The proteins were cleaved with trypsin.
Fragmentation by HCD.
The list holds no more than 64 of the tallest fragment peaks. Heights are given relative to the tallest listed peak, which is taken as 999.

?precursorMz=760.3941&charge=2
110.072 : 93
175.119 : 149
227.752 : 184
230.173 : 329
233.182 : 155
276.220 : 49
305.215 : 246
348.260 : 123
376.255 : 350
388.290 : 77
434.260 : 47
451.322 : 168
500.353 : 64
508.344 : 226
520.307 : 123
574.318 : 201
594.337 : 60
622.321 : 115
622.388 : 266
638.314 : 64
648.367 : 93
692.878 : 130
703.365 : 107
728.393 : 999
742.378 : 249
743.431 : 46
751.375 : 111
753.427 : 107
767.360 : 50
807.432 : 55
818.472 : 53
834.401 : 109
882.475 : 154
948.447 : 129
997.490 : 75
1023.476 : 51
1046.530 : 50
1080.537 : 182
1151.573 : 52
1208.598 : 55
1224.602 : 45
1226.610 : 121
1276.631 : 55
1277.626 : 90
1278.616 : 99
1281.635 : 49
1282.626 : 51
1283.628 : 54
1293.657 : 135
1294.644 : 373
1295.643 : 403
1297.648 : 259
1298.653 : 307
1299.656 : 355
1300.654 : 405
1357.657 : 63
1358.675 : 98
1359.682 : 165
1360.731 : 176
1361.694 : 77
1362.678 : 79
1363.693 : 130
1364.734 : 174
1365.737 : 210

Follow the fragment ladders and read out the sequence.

For precursor m/z 760.3941 and charge 2+: neutral mass 1518.774 Da.

Series: y; read from: C-terminus; start: water plus a proton (19.018):
y1 451.322: +432.304 = K(+304.21)
y2 508.344: +57.022 = G
y3 622.388: +114.044 = N
y4 753.427: +131.039 = M
y5 882.475: +129.048 = E
y6 997.490: +115.015 = D
From the last y ion to the whole peptide (MH+): 522.29 = maybe A + M(+15.99), or M + S, after taking off the terminal +304.21; order not shown

b-ion ladder, read starting at the N-terminus, from a single proton (1.007):
b1 376.255: +375.248 = A with the terminal +304.21
b3 638.314: +262.059 = maybe D + M(+15.99); order not shown
b4 767.360: +129.046 = E

b 376.255 plus y 997.490 differs from the neutral mass plus two protons by 147.04 = M(+15.99)

Sequence matched: (+304.21)-AM(+15.99)DEMNGK(+304.21) (theoretical mass 1518.767 Da).

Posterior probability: 0.99
Interpreted peaks: 305.215 whole tag; 348.260 a1+; 376.255 b1+; 451.322 y1+; 508.344 y2+; 574.318 b3-CH4SO+; 622.388 y3+; 638.314 b3+; 703.365 b4-CH4SO+; 728.393 precursor-CH4SO++; 753.427 y4+; 767.360 b4+; 834.401 b5-CH4SO+; 882.475 y5+; 948.447 b6-CH4SO+; 997.490 y6+; 1080.537 y7-CH4SO+